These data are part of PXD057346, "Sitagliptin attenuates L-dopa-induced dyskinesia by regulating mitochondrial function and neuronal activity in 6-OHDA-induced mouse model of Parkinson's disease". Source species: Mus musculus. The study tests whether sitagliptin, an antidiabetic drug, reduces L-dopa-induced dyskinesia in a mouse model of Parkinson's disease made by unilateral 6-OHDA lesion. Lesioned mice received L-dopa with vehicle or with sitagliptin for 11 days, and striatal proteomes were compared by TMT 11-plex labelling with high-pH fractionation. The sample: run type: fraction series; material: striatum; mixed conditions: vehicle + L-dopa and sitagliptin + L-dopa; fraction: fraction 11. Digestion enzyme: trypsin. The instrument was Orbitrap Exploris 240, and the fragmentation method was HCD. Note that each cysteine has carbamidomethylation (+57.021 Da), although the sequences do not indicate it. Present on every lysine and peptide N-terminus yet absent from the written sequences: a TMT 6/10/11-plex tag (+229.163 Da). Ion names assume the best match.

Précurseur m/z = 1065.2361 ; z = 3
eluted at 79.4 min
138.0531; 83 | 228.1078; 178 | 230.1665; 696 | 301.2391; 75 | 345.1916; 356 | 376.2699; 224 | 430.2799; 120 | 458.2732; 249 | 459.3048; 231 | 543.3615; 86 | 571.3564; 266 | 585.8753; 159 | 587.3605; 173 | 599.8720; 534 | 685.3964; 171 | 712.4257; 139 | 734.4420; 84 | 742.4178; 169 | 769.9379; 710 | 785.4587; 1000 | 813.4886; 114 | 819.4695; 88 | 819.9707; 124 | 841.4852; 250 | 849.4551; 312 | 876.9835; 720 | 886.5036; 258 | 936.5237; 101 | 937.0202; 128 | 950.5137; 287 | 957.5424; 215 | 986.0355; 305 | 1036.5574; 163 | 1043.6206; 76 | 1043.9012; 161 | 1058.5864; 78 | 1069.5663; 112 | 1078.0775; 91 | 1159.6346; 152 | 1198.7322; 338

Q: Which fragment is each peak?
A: {"y1 +K": 376.2699, "y5": 849.4551, "b1 +D": 345.1916, "b2 +L": 458.2732, "b3 +L": 571.3564, "b4 +N": 685.3964, "b5 +G": 742.4178, "b6 +V": 841.4852, "b7 +K": 1198.7322, "b7 2+": 599.8720, "b9 2+ +PQ": 712.4257, "b10 2+ +D": 769.9379, "b11 2+ +V": 819.4695, "b12 2+ +D": 876.9835, "b14 2+ +FA": 986.0355, "b15 2+ +T": 1036.5574, "y2-CH4SO": 459.3048, "y3-CH4SO": 587.3605, "y5-CH4SO": 785.4587, "y6-CH4SO": 886.5036, "y7-CH4SO": 957.5424, "y8-CH4SO": 1058.5864, "y9-CH4SO": 1159.6346, "b16-H2O 2+": 1078.0775, "a2": 430.2799, "a3": 543.3615, "a6": 813.4886, "prec-CH4SO 3+": 1043.9012, "intact tag": 230.1665, "b11 2+ isotope": 819.9707}

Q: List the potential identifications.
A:
1) DLLNGVKPQDVDFATTATPTQM(ox)K: very strong, 99%

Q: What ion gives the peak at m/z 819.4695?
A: The peak at m/z 819.4695 is assigned to b11 2+, which represents the first 11 residues (DLLNGVKPQDV), charge 2+.

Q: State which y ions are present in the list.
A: y1 and y5.